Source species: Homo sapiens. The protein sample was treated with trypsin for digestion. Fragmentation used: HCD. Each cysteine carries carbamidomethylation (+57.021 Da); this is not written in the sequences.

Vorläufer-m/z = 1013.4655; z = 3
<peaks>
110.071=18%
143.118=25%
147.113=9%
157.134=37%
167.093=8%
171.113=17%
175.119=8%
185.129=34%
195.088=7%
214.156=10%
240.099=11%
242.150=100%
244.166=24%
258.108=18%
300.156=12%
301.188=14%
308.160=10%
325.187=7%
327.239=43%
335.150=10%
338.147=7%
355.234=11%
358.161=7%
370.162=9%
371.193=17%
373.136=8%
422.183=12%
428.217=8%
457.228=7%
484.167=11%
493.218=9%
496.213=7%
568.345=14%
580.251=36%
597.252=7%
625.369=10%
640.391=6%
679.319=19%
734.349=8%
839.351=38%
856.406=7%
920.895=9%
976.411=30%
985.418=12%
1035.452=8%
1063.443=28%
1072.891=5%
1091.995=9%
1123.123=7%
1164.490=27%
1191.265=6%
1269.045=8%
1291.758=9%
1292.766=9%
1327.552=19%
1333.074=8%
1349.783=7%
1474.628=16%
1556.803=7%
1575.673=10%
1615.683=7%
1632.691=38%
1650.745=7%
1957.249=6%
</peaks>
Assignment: IAGLEQEDLVEAHGTFYTSHCVSASCR with an M+1 precursor
Certainty: 90%
Not ruled out: n/a
PTMs: only the fixed ones; Molecular formula: C128H197N37O45S2; Bond coverage: 20 of 26; Source protein: NAD-dependent protein deacetylase sirtuin-2 (SIRT2, Q8IXJ6); Residues: 175-201; Organism: Homo sapiens; Observed mass: 3037.375 Da (M+1 peak)
Peak annotations: 110.071 [immonium H], 143.118 [int GL-CO], 157.134 [a2], 167.093 [int HG-CO], 171.113 [int GL], 175.119 [y1], 185.129 [b2], 195.088 [int HG], 214.156 [a3], 240.099 [int EQ-H2O], 242.150 [b3], 258.108 [int EQ], 300.156 [int GLE], 327.239 [a4], 335.150 [y2], 338.147 [int EAH], 355.234 [b4], 358.161 [int EDL], 371.193 [int LEQ], 373.136 [int QED], 422.183 [y3], 428.217 [int GLEQ], 457.228 [int EDLV], 493.218 [y4], 580.251 [y5], 679.319 [y6], 839.351 [y7], 856.406 [b8], 920.895 [y16²⁺], 976.411 [y8], 985.418 [y17²⁺], 1063.443 [y9], 1164.490 [y10], 1269.045 [y22-NH3²⁺], 1327.552 [y11], 1333.074 [y23-H2O²⁺], 1474.628 [y12], 1575.673 [y13], 1632.691 [y14]